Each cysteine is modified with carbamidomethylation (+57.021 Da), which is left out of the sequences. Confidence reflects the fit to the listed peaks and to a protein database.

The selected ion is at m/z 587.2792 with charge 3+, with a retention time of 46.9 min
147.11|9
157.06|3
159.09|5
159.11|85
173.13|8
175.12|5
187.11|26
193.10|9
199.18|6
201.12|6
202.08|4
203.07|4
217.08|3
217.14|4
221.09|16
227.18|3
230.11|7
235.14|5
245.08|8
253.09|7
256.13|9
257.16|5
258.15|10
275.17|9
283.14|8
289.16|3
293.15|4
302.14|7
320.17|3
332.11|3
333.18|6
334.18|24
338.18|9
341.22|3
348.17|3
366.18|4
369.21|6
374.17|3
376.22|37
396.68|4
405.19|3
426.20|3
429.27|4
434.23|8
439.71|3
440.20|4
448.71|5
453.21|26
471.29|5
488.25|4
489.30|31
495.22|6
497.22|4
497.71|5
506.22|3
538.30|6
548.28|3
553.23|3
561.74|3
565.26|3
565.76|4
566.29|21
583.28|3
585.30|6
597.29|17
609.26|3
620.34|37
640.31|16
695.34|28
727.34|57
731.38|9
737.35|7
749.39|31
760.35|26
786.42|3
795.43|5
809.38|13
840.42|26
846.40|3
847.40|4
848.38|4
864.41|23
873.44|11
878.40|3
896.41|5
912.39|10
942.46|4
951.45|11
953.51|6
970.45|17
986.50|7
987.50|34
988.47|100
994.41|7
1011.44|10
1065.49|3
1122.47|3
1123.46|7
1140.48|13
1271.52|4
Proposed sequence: SIHDIENSDEMLTQK
P(correct): 99%
Could also be: none close
Modified residues: none | Theoretical neutral mass: 1758.8094 Da | Error: +3.6 ppm | Bonds covered: 13 of 14 | Neutral mass: 1758.816 Da | Order not fixed by the main ion series: S1-I2
Labelled peaks: y1 (147.11); a2 (173.13); b2 (201.12); y2-H2O (257.16); y2-NH3 (258.15); y2 (275.17); b3-H2O (320.17); int. SDE (332.11); b3 (338.18); b6^2 (348.17); int. IHD (366.18); int. EML (374.17); y3 (376.22); b7-NH3^2 (396.68); b7^2 (405.19); b8-H2O^2 (439.71); b8-NH3^2 (440.20); b8^2 (448.71); b4 (453.21); y4-H2O (471.29); y4 (489.30); int. HDIE (495.22); b9-H2O^2 (497.22); b9-NH3^2 (497.71); b9^2 (506.22); a5 (538.30); b5-H2O (548.28); b10-H2O^2 (561.74); b5 (566.29); y5 (620.34); b6 (695.34); y6-H2O (731.38); y6 (749.39); b7 (809.38); y7-H2O (846.40); y7 (864.41); b8-H2O (878.40); b8 (896.41); y8 (951.45); b9-NH3 (994.41); b9 (1011.44); y9 (1065.49); b10-H2O (1122.47); b10-NH3 (1123.46); b10 (1140.48); b11 (1271.52)

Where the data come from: Sample organism: Cricetulus griseus. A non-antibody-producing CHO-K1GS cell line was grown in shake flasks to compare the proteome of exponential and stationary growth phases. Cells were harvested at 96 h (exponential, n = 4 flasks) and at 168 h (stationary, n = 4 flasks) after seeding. Cells treated briefly with cycloheximide, pelleted, RIPA lysis with sonication, semi-automated SP3 tryptic digestion; nano-LC C18 (50 cm PepMap) 140 min gradient, Orbitrap Eclipse positive-mode DDA with HCD, Orbitrap MS2. The sample: strain: CHO-K1GS (non-antibody producing); material: cell pellet; medium: CD FortiCHO with 4 mM L-glutamine; treatment: cycloheximide before harvest; dose: 100 µg/ml for 5 min; time: 96 h (exponential phase). Enzyme: trypsin. Setup: Orbitrap Eclipse, HCD.